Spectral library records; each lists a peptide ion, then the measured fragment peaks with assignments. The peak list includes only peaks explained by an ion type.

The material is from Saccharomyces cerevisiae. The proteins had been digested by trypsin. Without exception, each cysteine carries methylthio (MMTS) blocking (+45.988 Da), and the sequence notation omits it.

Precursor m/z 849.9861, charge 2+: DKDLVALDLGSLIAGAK
129.10;25.7 (y1-H2O)
147.11;6.8 (y1)
226.12;15.4 (b2-H2O)
227.10;8.7 (b2-NH3)
229.12;6.2 (internal DL)
244.13;17.1 (b2)
275.17;12.1 (y3)
328.19;7.8 (internal DLV)
341.15;12.8 (b3-H2O)
346.21;20.6 (y4)
359.16;36.4 (b3)
444.25;8.7 (a4)
454.23;6.1 (b4-H2O)
459.30;9.7 (y5)
472.24;33.7 (b4)
642.35;11.3 (b6)
659.41;7.2 (y7)
716.43;23.5 (y8)
755.43;10.3 (b7)
829.52;26.3 (y9)
870.47;6.4 (b8)
944.55;39.5 (y10)
1057.63;40.2 (y11)
1128.67;100.0 (y12)
1227.74;36.6 (y13)
1340.83;11.0 (y14)
1455.85;12.2 (y15)
Estimated confidence: very strong, 99%

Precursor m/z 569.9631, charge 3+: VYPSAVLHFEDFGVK
110.07;12.8 (imm(H))
120.08;6.2 (imm(F))
129.10;11.6 (y1-H2O)
130.09;11.6 (y1-NH3)
136.08;100.0 (imm(Y))
147.11;17.4 (y1)
157.10;7.3 (internal GV)
159.08;2.2 (internal SA)
167.08;4.0 (internal PS-H2O)
185.09;8.3 (internal PS)
229.16;5.0 (y2-NH3)
235.15;64.3 (a2)
238.12;9.7 (internal PSA-H2O)
246.18;3.2 (y2)
251.15;2.3 (internal LH)
256.13;18.0 (internal PSA)
258.15;4.6 (internal SAV)
263.14;11.3 (b2)
303.21;4.6 (y3)
355.20;19.3 (internal PSAV)
371.23;2.0 (internal SAVL)
450.27;21.9 (y4)
468.28;7.0 (internal PSAVL)
482.59;16.8 (y13+++)
489.74;9.1 (y8++)
529.21;2.9 (internal HFED)
546.28;6.9 (y9++)
565.30;5.2 (y5)
595.81;3.5 (y10++)
605.34;6.8 (internal PSAVLH)
631.34;9.5 (y11++)
674.85;21.7 (y12++)
694.35;9.6 (y6)
723.38;24.3 (y13++)
841.41;21.8 (y7)
978.47;32.0 (y8)
1091.55;18.5 (y9)
1190.62;3.6 (y10)
1261.68;2.4 (y11)
1348.71;3.9 (y12)
Estimated confidence: very strong, 99%

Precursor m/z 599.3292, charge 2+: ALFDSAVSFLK
120.08;97.3 (imm(F))
129.10;18.5 (y1-H2O)
130.09;8.6 (y1-NH3)
147.11;12.6 (y1)
157.13;100.0 (a2)
185.13;32.3 (b2)
260.20;6.9 (y2)
407.27;5.9 (y3)
494.30;13.4 (y4)
593.37;5.3 (y5)
751.44;9.0 (y7)
866.47;7.4 (y8)
Estimated confidence: very strong, 99%

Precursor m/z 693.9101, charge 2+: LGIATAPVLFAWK
120.08;46.1 (imm(F))
129.10;16.0 (y1-H2O)
130.09;4.5 (y1-NH3)
143.12;13.1 (a2)
147.11;12.4 (y1)
155.08;6.6 (internal AT-H2O)
157.13;6.9 (internal IA-CO)
159.09;13.5 (imm(W))
169.13;4.5 (internal PV-CO)
171.11;20.3 (b2)
173.09;6.1 (internal AT)
185.13;7.4 (internal IA)
197.13;13.0 (internal PV)
242.15;16.4 (internal GIA)
268.17;7.9 (internal APV)
284.20;30.0 (b3)
310.21;15.6 (internal PVL)
327.24;7.1 (a4)
333.19;9.5 (y2)
343.20;11.1 (internal GIAT)
355.23;6.7 (b4)
381.25;7.1 (internal APVL)
404.23;19.4 (y3)
430.76;12.5 (y7++)
438.27;11.6 (b5-H2O)
457.28;6.9 (internal PVLF)
509.31;9.0 (b6-H2O)
528.32;20.8 (internal PVLFA)
543.31;6.3 (y10-H2O++)
551.30;24.9 (y4)
664.38;17.5 (y5)
860.51;100.0 (y7)
931.54;35.6 (y8)
1032.60;48.5 (y9)
1085.62;7.4 (y10-H2O)
1103.63;42.3 (y10)
1273.73;5.2 (y12)
Estimated confidence: very strong, 99%